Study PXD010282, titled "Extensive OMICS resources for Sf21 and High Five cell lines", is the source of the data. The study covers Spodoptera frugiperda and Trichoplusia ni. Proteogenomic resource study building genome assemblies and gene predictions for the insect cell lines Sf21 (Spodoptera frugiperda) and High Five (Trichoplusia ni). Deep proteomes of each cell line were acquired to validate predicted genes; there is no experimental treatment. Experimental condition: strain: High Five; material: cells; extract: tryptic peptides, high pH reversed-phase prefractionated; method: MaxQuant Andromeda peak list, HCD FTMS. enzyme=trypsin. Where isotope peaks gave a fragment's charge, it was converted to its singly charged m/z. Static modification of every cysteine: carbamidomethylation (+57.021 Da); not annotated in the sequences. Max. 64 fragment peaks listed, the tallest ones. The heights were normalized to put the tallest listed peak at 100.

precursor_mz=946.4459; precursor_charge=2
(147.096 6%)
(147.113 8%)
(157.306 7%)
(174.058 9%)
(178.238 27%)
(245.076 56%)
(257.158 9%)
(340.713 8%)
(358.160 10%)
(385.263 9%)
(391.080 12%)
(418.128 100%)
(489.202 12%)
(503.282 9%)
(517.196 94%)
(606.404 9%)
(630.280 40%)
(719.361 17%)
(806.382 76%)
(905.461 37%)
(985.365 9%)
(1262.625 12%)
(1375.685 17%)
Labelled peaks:
y1 +K	147.113
y4 +DLQ	503.282
y6 +SE	719.361
y7 +S	806.382
y8 +V	905.461
y12	1375.685
b1 +[Acetyl]-M	174.058
b3 +ED	418.128
b4 +V	517.196
b5 +L	630.280
a4	489.202
internal ED	245.076
internal LDE	358.160
Peptide matches:
#1 [Acetyl]-MEDVLDEIVSSEDLQK	0.99
Modified residues: acetylation on the N-terminus
Calculated mass: 1890.8768 Da
Mass error: +0.2 ppm
Matched intensity: 82%
Bond coverage: 9 of 15
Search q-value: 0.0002
Neutral mass: 1890.877 Da
Order taken from the database: E2-D3, D6-I8, S11-E12, D13-Q15